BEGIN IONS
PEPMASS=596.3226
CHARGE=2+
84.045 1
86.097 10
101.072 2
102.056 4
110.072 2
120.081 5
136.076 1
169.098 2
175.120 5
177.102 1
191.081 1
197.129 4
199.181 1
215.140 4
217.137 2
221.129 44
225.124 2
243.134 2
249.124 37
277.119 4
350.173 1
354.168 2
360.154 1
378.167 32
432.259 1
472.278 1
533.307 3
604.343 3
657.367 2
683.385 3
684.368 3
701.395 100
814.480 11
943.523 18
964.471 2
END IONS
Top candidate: TFEIPATGTVR (confidence 99%)
Modified residues: none
Monoisotopic mass: 1190.6295 Da
Measured neutral mass: 1190.631 Da
Residues the ladder does not order: T1-F2, G8-V10
Identified fragments: 175.120 [y1]; 432.259 [y4]; 533.307 [y5]; 604.343 [y6]; 701.395 [y7]; 814.480 [y8]; 943.523 [y9]; 249.124 [b2]; 378.167 [b3]; 683.385 [y7-H2O]; 684.368 [y7-NH3]; 360.154 [b3-H2O]; 221.129 [a2]; 350.173 [a3]; 169.098 [internal PA]; 215.140 [internal EI-CO]; 225.124 [internal EI-H2O]; 243.134 [internal EI]; 277.119 [internal FE]; 84.045 [E-H2O immonium]; 86.097 [L/I immonium]; 102.056 [E immonium]; 120.081 [F immonium]

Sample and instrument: Sample: Streptomyces rimosus subsp. rimosus. The sample: material: cells. Proteins were digested with trypsin. Measurements were performed with Q Exactive HF as the instrument. Fragment m/z values are singly charged equivalents where a charge could be assigned, and as recorded otherwise.